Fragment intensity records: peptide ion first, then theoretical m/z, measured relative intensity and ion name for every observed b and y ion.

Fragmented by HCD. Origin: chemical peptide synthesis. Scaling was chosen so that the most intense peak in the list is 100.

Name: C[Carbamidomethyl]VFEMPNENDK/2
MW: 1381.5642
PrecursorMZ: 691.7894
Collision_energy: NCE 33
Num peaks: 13
147.113 11 y1
260.106 54 b2
262.140 2 y2
310.138 2 y5++
376.183 11 y3
407.175 16 b3
505.225 8 y4
536.217 11 b4
619.268 7 y5
716.321 100 y6
847.361 39 y7
976.404 19 y8
1123.472 56 y9

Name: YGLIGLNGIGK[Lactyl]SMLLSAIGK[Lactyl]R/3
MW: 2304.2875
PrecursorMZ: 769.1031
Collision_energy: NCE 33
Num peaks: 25
175.119 20 y1
221.092 9 b2
334.176 20 b3
375.235 8 y2
432.257 41 y3
447.260 6 b4
504.282 7 b5
545.341 40 y4
579.830 3 b11++
616.378 39 y5
617.366 11 b6
623.346 3 b12++
703.410 100 y6
731.409 6 b7
788.430 7 b8
816.494 74 y7
901.514 9 y16++
901.514 9 b9
929.578 29 y8
958.536 3 b10
1060.618 10 y9
1147.650 18 y10
1245.684 8 b12
1376.724 7 b13
1404.788 7 y12

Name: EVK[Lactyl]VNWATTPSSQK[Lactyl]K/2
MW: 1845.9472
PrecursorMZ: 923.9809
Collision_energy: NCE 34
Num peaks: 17
147.113 4 y1
229.118 3 b2
347.229 19 y2
429.234 47 b3
475.287 5 y3
528.303 3 b4
562.320 12 y4
649.352 6 y5
746.404 100 y6
828.425 2 b6
847.452 23 y7
948.500 36 y8
1019.537 43 y9
1205.616 23 y10
1319.659 30 y11
1418.727 15 y12
1618.844 2 y13